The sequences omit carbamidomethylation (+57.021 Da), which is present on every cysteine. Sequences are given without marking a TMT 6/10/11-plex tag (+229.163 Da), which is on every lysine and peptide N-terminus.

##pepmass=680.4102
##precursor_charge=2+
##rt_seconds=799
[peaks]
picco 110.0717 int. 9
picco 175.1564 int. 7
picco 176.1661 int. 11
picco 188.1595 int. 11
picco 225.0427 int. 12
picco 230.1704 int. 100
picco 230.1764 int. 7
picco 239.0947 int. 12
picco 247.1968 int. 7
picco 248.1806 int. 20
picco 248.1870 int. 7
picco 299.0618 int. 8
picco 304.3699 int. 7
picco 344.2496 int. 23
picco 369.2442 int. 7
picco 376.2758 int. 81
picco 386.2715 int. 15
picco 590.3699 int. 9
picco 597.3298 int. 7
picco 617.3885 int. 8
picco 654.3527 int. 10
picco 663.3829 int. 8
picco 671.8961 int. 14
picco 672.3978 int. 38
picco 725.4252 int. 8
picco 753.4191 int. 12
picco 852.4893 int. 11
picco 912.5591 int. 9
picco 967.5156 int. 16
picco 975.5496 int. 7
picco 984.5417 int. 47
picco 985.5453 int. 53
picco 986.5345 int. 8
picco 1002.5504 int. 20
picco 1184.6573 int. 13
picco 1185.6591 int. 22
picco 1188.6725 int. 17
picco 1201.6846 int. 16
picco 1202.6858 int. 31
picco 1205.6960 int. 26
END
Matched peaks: 376.2758 = y1; 590.3699 = y3; 386.2715 = b1; 984.5417 = b7; 597.3298 = b3-NH3; 654.3527 = b4-NH3; 753.4191 = b5-NH3; 852.4893 = b6-NH3; 967.5156 = b7-NH3; 671.8961 = parent-NH3 2+; 230.1704 = tag ion; 985.5453 = b7 isotope
Peptide: RNNGVVDK (highly likely, 85%)
Modified residues: only the fixed ones
Formula: C52[13C]8H104N16[15N]2O17
Mass error: +1.7 ppm
Organism: Homo sapiens
Observed mass: 1358.806 Da

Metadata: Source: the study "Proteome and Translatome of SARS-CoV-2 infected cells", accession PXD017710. The specimen is from Homo sapiens. Sample details: run type: fraction series; material: cells; fraction: 5. Proteins were digested with trypsin. Acquisition: HCD on Q Exactive HF.